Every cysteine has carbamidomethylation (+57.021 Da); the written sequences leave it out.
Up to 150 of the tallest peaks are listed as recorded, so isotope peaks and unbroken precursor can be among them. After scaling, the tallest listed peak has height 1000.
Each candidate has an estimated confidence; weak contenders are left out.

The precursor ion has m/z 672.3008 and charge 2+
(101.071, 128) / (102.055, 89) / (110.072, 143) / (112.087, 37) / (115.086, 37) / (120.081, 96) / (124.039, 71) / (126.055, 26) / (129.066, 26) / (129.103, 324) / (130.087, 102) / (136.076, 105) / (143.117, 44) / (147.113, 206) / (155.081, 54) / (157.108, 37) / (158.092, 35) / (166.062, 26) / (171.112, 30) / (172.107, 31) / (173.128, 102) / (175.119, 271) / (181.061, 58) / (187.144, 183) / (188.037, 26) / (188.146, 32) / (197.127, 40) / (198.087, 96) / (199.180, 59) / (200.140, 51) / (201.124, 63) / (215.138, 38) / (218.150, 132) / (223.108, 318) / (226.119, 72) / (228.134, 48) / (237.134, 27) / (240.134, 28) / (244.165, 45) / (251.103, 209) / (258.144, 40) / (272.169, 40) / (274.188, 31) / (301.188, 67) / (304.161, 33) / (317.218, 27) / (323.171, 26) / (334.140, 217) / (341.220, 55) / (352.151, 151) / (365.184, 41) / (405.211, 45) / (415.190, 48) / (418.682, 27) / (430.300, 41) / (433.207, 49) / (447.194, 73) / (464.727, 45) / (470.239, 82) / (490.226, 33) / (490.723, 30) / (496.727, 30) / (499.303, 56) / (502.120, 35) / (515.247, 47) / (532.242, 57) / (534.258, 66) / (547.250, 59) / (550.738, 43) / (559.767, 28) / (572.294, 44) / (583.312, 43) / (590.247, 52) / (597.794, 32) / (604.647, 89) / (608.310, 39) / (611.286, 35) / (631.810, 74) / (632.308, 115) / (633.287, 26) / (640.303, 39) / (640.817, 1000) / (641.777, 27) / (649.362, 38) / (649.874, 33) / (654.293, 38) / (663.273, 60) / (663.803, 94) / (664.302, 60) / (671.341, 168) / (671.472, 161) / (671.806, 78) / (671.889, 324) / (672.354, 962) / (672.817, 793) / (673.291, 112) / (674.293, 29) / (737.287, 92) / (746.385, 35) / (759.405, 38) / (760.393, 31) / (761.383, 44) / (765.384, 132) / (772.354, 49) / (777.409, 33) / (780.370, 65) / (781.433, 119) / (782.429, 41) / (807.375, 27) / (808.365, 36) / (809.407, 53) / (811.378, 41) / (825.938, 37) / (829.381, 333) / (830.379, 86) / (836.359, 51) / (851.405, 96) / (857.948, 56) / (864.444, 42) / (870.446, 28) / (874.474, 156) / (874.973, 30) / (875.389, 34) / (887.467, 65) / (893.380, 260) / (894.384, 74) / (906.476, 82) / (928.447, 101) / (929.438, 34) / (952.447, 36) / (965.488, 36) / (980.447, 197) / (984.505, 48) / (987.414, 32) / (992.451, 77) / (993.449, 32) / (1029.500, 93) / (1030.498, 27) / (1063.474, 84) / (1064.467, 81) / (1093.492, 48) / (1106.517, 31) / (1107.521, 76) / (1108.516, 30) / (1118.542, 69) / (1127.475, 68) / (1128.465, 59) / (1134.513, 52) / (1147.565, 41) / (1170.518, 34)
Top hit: SYTVGVM[+15.9949]M[+15.9949]MHR
How sure: low
Runners-up: SYTVGVM[+15.9949]MM[+15.9949]HR (low); SYTVGVMM[+15.9949]M[+15.9949]HR (very low)
Localization is not certain.
From protein: Serpin H1 (SERPINH1, P50454)
Location: 229-239
Protein's organism: Homo sapiens
Neutral mass: 1342.587 Da
Assignments (top candidate):
* 110.072 = immonium H
* 112.087 = immonium R-NH3
* 136.076 = immonium Y
* 157.108 = y1-H2O
* 158.092 = y1-NH3
* 175.119 = y1
* 223.108 = a2
* 240.134 = int. TVG-H2O
* 251.103 = b2
* 258.144 = int. TVG
* 334.140 = b3-H2O
* 352.151 = b3
* 418.682 = y6++
* 433.207 = b4-H2O
* 447.194 = y7++
* 464.727 = y8-CH4SO++
* 490.226 = b5-H2O
* 496.727 = y8++
* 547.250 = y9++
* 640.303 = precursor-CH4SO++
* 673.291 = y5-CH4SO
* 674.293 = y5-CH4SO isotope
* 737.287 = y5
* 829.381 = y7-CH4SO
* 830.379 = y7-CH4SO isotope
* 836.359 = y6
* 893.380 = y7
* 894.384 = y7 isotope
* 928.447 = y8-CH4SO
* 992.451 = y8
* 993.449 = y8 isotope
* 1029.500 = y9-CH4SO
* 1030.498 = y9-CH4SO isotope
* 1093.492 = y9

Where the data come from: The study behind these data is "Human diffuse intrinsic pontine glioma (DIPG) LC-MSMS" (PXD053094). organism=Homo sapiens. Experimental condition: material: anti-Flag immunoprecipitate from whole-cell lysate; extract: Flag affinity pull-down, SDS-PAGE gel bands. Proteolysis was carried out with trypsin. Acquisition: HCD on Q Exactive HF.